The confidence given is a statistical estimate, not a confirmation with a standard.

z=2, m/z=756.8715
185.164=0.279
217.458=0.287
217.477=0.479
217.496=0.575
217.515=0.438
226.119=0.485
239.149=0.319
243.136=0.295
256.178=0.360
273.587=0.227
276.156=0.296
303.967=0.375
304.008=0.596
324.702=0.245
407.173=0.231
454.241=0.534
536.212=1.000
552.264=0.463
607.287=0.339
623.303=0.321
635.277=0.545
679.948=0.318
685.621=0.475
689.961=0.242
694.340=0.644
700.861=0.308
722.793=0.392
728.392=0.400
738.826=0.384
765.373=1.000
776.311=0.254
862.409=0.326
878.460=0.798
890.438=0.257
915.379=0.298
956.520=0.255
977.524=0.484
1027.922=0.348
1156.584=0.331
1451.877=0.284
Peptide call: VRC[+47.9847]EVIAAAFEEK (fairly high)
Mods: trioxidation on C3
Molecular formula: C64H105N17O23S
Calculated mass: 1511.7290 Da
Share of listed intensity explained: 43%
Source protein: Phosphodiesterase (pde6c, Q6P4P8)
Residues: 26-38
Protein's organism: Danio rerio
Precursor neutral mass: 1511.728 Da
Order not shown by the fragments: V1-R2, F10-E11, E12-K13
Identified fragments: 239.15 b2-NH3+, 256.18 b2+, 276.16 y2+, 407.17 b3+, 536.21 b4+, 552.26 y4+, 607.29 a5+, 623.30 y5+, 635.28 b5+, 694.34 y6+, 765.37 y7+, 878.46 y8+, 890.44 b8+, 977.52 y9+

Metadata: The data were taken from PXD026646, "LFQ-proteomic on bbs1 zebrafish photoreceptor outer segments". Organism(s): Danio rerio. Sample conditions: material: photoreceptor outer segments (retina); genotype: wild type sibling; time: adult, 5 months; extract: sucrose gradient enriched outer segments. Proteins were digested with trypsin. Fragmentation by HCD; spectra measured on Q Exactive HF.